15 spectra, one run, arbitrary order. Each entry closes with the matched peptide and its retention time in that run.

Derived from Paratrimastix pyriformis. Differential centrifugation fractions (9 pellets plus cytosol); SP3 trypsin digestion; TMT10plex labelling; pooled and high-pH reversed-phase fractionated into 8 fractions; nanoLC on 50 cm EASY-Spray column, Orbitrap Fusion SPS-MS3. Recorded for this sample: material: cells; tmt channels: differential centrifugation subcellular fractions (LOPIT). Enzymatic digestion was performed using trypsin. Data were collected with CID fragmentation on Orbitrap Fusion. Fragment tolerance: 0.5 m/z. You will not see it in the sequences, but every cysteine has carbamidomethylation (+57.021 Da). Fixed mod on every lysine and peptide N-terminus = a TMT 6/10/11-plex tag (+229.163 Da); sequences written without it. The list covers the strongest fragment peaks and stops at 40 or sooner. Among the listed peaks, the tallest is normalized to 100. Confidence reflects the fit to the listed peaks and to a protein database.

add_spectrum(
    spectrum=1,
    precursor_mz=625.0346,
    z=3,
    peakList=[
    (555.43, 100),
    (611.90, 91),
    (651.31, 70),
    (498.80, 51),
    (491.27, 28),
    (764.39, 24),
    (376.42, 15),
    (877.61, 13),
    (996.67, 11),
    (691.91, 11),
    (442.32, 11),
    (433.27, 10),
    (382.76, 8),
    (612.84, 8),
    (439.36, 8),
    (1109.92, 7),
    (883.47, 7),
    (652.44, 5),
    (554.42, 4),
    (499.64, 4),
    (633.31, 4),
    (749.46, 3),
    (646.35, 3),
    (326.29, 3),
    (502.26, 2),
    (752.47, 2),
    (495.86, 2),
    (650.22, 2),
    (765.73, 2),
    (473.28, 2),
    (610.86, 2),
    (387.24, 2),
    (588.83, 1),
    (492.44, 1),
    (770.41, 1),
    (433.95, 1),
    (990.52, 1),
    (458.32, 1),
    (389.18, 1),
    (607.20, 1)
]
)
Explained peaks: 326.29 y3++, 376.42 y1, 382.76 y4++, 433.27 b6-H2O++, 439.36 y5++, 442.32 b6++, 458.32 b2, 491.27 y2, 492.44 y2 M+1, 495.86 y6++, 498.80 b7++, 555.43 b3 or b8++, 611.90 b9++, 633.31 y3-H2O, 651.31 y3, 652.44 y3 M+1, 691.91 b10++, 749.46 b11++, 752.47 b5-H2O, 764.39 y4, 877.61 y5, 883.47 b6, 996.67 b7, 1109.92 b8
Likeliest peptide: IDPQSLIILCDK, confident, 99%
RT (min): 140.0

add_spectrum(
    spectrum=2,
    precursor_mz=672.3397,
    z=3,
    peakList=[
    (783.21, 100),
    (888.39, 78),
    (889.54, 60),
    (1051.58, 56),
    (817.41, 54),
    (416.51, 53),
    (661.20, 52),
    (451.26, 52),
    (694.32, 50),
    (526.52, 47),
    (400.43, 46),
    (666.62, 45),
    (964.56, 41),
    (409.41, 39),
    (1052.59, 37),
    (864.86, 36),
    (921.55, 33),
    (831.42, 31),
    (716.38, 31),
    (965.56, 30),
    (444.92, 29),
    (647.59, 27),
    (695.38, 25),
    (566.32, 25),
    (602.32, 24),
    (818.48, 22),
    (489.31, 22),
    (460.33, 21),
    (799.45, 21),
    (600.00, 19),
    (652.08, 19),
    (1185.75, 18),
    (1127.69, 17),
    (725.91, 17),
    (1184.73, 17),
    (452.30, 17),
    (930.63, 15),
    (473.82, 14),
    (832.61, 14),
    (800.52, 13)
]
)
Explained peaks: 400.43 y9+++, 444.92 y7++, 451.26 y3, 452.30 y3 M+1, 489.31 b2, 526.52 y8++, 566.32 y4, 600.00 y9++, 602.32 b3, 661.20 b9++, 666.62 precursor-H2O+++, 694.32 y5, 695.38 y5 M+1, 716.38 b4, 783.21 b11++, 799.45 b5-H2O, 800.52 b5-H2O M+1, 817.41 b5, 818.48 b5 M+1, 831.42 y6, 832.61 y6 M+1, 864.86 b12++, 888.39 y7, 964.56 b6, 965.56 b6 M+1, 1051.58 y8, 1052.59 y8 M+1, 1127.69 b7, 1184.73 b8
Likeliest peptide: VCLNTFYGHQDYIR, confident, 99%
RT (min): 96.5

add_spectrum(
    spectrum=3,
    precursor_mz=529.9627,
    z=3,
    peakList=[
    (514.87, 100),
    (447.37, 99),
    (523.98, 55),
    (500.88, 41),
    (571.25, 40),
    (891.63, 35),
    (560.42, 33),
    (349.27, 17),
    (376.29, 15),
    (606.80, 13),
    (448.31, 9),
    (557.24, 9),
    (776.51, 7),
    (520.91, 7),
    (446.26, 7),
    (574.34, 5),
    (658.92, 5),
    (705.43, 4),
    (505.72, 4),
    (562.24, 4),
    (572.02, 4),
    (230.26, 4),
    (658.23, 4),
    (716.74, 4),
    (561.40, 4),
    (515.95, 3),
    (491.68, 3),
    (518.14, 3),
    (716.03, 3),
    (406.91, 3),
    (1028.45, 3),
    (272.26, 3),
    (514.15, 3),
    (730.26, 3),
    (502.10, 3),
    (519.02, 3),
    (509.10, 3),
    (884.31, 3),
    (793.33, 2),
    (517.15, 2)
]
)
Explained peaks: 349.27 y4++, 376.29 y1, 406.91 y5++, 446.26 b6++, 447.37 y2, 448.31 y2 M+1, 514.87 b7++, 523.98 precursor-H2O+++, 560.42 y3, 561.40 y3 M+1, 571.25 b8++, 574.34 b3, 606.80 b9++, 705.43 b4, 776.51 b5, 891.63 b6, 1028.45 b7
Likeliest peptide: ACLMADHIAK, confident, 99%
RT (min): 75.0

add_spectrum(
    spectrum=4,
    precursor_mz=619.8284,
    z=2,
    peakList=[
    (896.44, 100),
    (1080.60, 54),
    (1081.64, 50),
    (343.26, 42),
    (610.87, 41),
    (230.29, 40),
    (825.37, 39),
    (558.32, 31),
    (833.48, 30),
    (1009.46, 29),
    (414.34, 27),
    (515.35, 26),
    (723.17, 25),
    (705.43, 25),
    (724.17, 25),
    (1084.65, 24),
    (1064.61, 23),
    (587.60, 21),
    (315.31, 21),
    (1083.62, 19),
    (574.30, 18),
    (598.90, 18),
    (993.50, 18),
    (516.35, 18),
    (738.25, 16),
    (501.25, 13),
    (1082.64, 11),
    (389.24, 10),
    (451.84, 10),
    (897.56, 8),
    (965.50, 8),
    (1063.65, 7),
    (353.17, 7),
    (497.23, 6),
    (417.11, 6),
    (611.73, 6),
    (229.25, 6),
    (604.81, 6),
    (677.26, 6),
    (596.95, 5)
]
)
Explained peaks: 229.25 y2-NH3, 315.31 a1, 343.26 b1, 389.24 y3-NH3, 414.34 b2, 501.25 b3, 558.32 b4, 610.87 precursor-H2O++, 705.43 b5, 738.25 y6, 825.37 y7, 833.48 b6, 896.44 y8, 897.56 y8 M+1, 965.50 a7, 993.50 b7, 1064.61 b8
Likeliest peptide: LASGFQCAR, confident, 99%
RT (min): 68.2

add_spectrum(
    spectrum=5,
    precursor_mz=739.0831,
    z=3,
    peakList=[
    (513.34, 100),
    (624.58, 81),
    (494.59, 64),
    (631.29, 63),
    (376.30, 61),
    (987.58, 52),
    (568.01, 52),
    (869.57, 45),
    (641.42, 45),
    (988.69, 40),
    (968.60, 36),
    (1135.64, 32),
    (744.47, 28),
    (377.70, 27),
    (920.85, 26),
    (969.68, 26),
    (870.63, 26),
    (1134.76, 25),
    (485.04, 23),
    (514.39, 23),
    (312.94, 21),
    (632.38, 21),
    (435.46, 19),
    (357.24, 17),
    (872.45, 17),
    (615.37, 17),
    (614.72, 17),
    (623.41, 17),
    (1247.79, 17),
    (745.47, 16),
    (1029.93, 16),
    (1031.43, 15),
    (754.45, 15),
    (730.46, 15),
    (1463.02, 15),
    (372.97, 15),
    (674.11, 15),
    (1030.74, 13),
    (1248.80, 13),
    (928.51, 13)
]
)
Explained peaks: 372.97 b5++, 376.30 y1, 377.70 y4++, 435.46 y5++, 485.04 y6++, 494.59 b7++, 513.34 y2, 514.39 y2 M+1, 568.01 b8++, 614.72 y8++, 623.41 y3-H2O, 624.58 b9++, 631.29 b4, 632.38 b4 M+1, 641.42 y3, 674.11 b10++, 744.47 b5, 745.47 b5 M+1, 754.45 y4, 869.57 y5, 870.63 y5 M+1, 872.45 b6, 920.85 b14++, 928.51 y14++, 968.60 y6, 969.68 y6 M+1, 987.58 b7, 988.69 b7 M+1, 1247.79 b9, 1248.80 b9 M+1
Likeliest peptide: MAAQIQDFIVDIQHK, confident, 99%
RT (min): 138.7

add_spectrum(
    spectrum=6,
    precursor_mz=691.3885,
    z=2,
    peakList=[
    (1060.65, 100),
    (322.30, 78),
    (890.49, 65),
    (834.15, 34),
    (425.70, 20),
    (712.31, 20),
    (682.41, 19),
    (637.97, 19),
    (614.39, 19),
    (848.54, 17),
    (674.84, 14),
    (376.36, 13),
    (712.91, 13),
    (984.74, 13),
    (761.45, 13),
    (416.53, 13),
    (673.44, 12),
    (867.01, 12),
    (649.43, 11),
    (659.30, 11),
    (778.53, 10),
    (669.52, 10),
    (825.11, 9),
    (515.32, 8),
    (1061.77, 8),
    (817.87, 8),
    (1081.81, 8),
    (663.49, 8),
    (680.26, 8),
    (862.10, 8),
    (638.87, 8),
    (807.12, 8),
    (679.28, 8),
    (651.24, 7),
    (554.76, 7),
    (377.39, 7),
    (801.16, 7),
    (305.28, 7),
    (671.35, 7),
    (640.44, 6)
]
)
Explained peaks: 305.28 y2-NH3, 322.30 y2, 515.32 b3, 614.39 b4, 682.41 precursor-H2O++, 761.45 b5, 848.54 b6, 1060.65 b8, 1061.77 b8 M+1
Likeliest peptide: ATIVFSPDFR, confident, 99%
RT (min): 113.5

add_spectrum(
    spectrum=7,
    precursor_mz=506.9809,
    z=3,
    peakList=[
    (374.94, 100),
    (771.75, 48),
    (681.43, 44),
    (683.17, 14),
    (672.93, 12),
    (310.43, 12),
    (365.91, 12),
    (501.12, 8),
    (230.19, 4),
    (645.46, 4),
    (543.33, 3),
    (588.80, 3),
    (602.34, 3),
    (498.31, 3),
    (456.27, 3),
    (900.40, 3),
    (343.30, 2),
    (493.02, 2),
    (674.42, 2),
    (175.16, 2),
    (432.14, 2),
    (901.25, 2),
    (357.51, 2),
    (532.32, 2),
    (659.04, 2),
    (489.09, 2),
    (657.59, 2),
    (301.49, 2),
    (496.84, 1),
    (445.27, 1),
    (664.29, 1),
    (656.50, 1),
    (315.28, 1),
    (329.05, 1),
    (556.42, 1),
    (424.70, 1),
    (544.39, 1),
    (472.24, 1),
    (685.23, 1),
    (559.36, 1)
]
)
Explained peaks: 175.16 y1, 310.43 y3++, 343.30 b1, 365.91 y4-H2O++, 374.94 y4++, 456.27 b2, 501.12 precursor-H2O+++, 543.33 b3, 544.39 b3 M+1, 588.80 y8++, 602.34 y3-NH3, 672.93 b8++, 900.40 b6, 901.25 b6 M+1
Likeliest peptide: LLSLDESKR, confident, 99%
RT (min): 82.8

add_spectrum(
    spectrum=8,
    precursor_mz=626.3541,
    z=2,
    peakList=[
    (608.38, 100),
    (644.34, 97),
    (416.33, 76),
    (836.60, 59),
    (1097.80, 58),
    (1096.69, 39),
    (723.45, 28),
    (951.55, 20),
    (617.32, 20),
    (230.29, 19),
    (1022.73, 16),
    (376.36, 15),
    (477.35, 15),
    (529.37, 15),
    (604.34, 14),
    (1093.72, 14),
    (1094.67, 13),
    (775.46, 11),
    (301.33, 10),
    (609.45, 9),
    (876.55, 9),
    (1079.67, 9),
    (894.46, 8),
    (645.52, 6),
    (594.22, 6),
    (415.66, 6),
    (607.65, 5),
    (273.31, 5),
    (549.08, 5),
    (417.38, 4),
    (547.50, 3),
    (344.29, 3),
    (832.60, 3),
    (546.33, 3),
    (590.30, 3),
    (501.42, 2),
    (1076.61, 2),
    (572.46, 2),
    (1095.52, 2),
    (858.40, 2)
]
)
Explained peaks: 273.31 a1, 301.33 b1, 376.36 y1, 416.33 b2, 417.38 b2 M+1, 477.35 y2, 501.42 a3, 529.37 b3, 608.38 y3, 609.45 y3 M+1, 617.32 precursor-H2O++, 644.34 b4, 645.52 b4 M+1, 723.45 y4, 775.46 b5, 836.60 y5, 858.40 b6-H2O, 876.55 b6, 951.55 y6
Likeliest peptide: ADIDMTK, confident, 99%
RT (min): 76.8

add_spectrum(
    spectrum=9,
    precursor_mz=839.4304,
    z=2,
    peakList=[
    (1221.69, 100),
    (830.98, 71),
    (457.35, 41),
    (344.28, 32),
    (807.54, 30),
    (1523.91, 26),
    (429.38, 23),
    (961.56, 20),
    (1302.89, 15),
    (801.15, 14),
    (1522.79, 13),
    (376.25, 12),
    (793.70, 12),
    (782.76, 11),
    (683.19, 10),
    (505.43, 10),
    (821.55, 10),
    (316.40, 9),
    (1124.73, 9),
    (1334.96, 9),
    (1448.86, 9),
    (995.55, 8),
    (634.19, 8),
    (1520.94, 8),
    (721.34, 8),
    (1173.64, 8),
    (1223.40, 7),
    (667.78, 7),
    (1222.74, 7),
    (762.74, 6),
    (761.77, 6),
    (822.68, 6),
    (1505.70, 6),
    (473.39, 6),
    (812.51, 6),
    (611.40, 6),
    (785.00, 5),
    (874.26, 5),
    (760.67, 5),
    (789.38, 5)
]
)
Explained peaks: 316.40 a1, 344.28 b1, 376.25 y1, 429.38 a2, 457.35 b2, 505.43 y2, 611.40 y8++, 634.19 y3, 667.78 y9++, 683.19 b4, 721.34 y4, 995.55 y6, 1124.73 y7, 1173.64 b8, 1221.69 y8, 1222.74 y8 M+1, 1302.89 b9, 1334.96 y9
Likeliest peptide: NLPENCSEEK, confident, 99%
RT (min): 60.3

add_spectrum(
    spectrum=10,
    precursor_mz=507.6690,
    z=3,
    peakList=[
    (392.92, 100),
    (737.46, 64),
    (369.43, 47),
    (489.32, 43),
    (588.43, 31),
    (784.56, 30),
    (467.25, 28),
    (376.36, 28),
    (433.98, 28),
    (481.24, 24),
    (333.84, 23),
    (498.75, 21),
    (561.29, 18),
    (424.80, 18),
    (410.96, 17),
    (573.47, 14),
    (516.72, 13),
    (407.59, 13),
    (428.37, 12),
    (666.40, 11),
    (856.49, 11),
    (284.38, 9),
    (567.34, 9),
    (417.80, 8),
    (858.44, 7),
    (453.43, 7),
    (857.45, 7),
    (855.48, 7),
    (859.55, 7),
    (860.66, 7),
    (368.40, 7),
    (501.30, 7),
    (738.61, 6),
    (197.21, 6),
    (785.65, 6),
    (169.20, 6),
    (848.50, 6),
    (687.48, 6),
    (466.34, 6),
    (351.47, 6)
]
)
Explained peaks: 284.38 b3++, 333.84 b4++, 369.43 b5++, 376.36 y1, 392.92 y5++, 417.80 b6++, 428.37 y6++, 467.25 b7++, 489.32 y2, 516.72 b8++, 567.34 b3, 573.47 b9++, 588.43 y3, 666.40 b4, 687.48 y4, 737.46 b5, 738.61 b5 M+1, 784.56 y5, 785.65 y5 M+1, 855.48 y6
Likeliest peptide: SLHVAPVVIK, confident, 99%
RT (min): 86.6

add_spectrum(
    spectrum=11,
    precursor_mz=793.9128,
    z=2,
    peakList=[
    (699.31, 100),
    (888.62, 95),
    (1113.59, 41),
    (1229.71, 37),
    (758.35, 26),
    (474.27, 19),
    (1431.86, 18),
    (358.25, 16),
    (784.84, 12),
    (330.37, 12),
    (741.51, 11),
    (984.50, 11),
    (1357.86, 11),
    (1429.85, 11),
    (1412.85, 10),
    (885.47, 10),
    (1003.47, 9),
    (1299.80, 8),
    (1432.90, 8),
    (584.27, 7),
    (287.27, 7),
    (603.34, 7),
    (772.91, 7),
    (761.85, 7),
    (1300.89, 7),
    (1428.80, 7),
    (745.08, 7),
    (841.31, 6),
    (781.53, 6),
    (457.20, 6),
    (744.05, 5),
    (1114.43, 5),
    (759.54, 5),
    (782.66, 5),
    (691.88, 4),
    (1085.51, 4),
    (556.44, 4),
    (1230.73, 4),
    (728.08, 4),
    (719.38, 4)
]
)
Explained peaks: 287.27 b1, 330.37 a2, 358.25 b2, 457.20 y3-NH3, 474.27 y3, 556.44 a4, 584.27 b4, 603.34 y4, 699.31 b5, 784.84 precursor-H2O++, 885.47 b6, 888.62 y6, 984.50 b7, 1003.47 y7, 1085.51 a8, 1113.59 b8, 1229.71 y9, 1230.73 y9 M+1, 1299.80 b9, 1300.89 b9 M+1, 1412.85 b10
Likeliest peptide: GAPEDWVEWLR, confident, 99%
RT (min): 139.3

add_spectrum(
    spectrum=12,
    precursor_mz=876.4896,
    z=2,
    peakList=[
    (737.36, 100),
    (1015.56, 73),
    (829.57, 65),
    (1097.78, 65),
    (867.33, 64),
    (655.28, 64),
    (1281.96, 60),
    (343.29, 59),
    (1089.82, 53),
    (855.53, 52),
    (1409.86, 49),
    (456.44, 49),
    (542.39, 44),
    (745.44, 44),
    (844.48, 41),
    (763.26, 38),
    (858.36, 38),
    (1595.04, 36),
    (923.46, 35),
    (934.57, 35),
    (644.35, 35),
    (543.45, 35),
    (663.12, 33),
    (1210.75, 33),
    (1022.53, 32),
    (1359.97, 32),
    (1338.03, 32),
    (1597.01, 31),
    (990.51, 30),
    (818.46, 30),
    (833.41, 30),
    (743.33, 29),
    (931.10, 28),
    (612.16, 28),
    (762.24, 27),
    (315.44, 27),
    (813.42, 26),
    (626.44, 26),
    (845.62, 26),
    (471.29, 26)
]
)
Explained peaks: 315.44 a1, 343.29 b1, 471.29 b2, 542.39 b3, 762.24 y8, 818.46 b5, 833.41 y9, 867.33 precursor-H2O++, 934.57 y10, 990.51 b7, 1089.82 b8, 1097.78 y11, 1210.75 y12, 1281.96 y13, 1409.86 y14
Likeliest peptide: LQALYTAVGGATMAR, confident, 99%
RT (min): 123.6

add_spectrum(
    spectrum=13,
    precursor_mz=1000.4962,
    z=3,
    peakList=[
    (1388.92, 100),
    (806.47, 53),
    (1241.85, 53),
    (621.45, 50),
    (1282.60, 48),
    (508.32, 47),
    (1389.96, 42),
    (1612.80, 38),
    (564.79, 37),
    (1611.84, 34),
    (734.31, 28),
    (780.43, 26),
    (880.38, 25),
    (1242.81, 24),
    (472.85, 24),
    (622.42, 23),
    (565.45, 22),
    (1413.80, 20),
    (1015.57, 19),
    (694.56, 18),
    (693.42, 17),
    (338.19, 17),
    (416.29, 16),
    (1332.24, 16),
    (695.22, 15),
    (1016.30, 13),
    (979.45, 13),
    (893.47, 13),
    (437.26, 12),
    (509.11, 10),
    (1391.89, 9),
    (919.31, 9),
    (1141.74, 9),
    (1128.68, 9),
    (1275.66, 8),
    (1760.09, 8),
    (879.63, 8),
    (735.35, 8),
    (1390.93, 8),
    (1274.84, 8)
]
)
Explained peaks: 338.19 y2, 416.29 b5++, 437.26 y3, 472.85 b6++, 508.32 y4, 564.79 b8++, 621.45 b9++, 622.42 y5, 693.42 y6, 695.22 b10++, 734.31 b4, 735.35 b4 M+1, 780.43 y7, 806.47 y14++, 880.38 y15++, 893.47 y8, 1015.57 b7, 1128.68 b8, 1141.74 y10, 1241.85 b9, 1242.81 b9 M+1, 1282.60 b21++, 1388.92 b10, 1389.96 b10 M+1, 1611.84 y14, 1612.80 y14 M+1
Likeliest peptide: ETCNPLALLFPEDETM[Oxidation]LSANAVYR, confident, 99%
RT (min): 162.7

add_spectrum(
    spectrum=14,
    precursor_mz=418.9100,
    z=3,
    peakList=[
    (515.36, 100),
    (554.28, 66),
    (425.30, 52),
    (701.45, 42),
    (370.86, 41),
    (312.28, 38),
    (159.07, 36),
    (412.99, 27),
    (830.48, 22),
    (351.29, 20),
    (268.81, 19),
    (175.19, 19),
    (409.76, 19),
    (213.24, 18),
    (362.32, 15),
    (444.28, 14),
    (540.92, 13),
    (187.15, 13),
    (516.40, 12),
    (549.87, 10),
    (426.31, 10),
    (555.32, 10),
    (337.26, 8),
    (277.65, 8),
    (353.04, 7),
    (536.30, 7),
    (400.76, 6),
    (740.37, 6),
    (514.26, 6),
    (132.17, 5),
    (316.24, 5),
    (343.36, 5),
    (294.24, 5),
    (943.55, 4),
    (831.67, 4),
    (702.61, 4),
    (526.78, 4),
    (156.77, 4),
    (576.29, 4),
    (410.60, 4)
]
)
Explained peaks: 156.77 y2++, 159.07 immonium W, 175.19 y1, 213.24 y3++, 268.81 y4-H2O++, 277.65 y4++, 294.24 y2-H2O, 312.28 y2, 343.36 b1, 351.29 b4++, 370.86 y5++, 412.99 precursor-H2O+++, 425.30 y3, 444.28 b2, 515.36 b3, 516.40 b3 M+1, 536.30 y4-H2O, 540.92 b7++, 554.28 y4, 555.32 y4 M+1, 701.45 b4, 702.61 b4 M+1, 740.37 y5, 830.48 b5, 831.67 b5 M+1, 943.55 b6
Likeliest peptide: LTAWELHR, confident, 99%
RT (min): 79.2

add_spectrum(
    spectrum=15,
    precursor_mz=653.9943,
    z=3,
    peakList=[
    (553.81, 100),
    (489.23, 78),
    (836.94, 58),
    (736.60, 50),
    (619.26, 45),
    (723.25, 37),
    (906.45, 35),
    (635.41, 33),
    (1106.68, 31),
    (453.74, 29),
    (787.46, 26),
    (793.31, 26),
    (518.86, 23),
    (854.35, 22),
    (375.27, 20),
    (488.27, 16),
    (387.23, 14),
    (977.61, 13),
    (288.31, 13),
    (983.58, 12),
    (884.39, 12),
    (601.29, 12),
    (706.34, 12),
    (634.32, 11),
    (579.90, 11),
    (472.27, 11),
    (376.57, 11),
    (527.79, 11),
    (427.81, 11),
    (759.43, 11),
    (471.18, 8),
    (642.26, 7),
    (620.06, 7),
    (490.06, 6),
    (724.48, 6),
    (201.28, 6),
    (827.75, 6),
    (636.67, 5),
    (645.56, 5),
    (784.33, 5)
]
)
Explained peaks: 288.31 y2, 375.27 y3, 427.81 y7++, 453.74 b6++, 471.18 y4-H2O, 472.27 y4-NH3, 489.23 y4, 490.06 y4 M+1, 518.86 y9-H2O++, 527.79 y9++, 553.81 b8++, 619.26 b9++, 634.32 y5-H2O, 635.41 y5-NH3, 642.26 y11++, 706.34 y6-NH3, 723.25 y6, 736.60 b11++, 784.33 b12-H2O++, 793.31 b5 or b12++, 827.75 b13-H2O++, 836.94 b13++, 854.35 y7, 884.39 b14-H2O++, 906.45 b6, 977.61 b7, 983.58 y8, 1106.68 b8
Likeliest peptide: FSDVDLAEMAYNSIR, confident, 99%
RT (min): 145.8